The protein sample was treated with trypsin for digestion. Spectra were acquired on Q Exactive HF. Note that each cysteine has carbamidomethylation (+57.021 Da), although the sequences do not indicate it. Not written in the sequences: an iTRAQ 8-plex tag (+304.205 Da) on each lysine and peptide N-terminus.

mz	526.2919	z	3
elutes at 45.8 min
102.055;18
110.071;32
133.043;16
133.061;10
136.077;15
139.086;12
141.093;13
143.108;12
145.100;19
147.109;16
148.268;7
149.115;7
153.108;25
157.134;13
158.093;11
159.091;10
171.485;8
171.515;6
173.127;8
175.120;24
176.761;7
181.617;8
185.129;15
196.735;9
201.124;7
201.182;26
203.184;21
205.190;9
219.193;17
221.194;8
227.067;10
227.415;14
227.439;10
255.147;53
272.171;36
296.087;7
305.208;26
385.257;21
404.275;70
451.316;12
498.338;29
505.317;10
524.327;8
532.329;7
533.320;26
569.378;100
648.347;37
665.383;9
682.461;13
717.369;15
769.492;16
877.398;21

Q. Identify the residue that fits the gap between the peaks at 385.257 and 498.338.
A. They sit 113.081 apart, and that matches leucine or isoleucine (L/I) (residue mass 113.084).

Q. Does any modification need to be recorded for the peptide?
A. No, nothing to report.

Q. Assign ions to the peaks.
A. y1 at 175.120; y2 at 272.171; y3 at 385.257; y4 at 498.338; y5 at 569.378; y6 at 682.461; y7 at 769.492; b1 at 404.275; b2 at 533.320; b3 at 648.347; y1-NH3 at 158.093; y2-NH3 at 255.147; b5-H2O at 877.398; internal IA-CO at 157.134; internal SI-CO at 173.127; internal IA at 185.129; internal SI at 201.124; immonium E at 102.055; immonium C(cam) at 133.043

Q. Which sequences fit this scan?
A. VEDCSIALLPR, probability 99%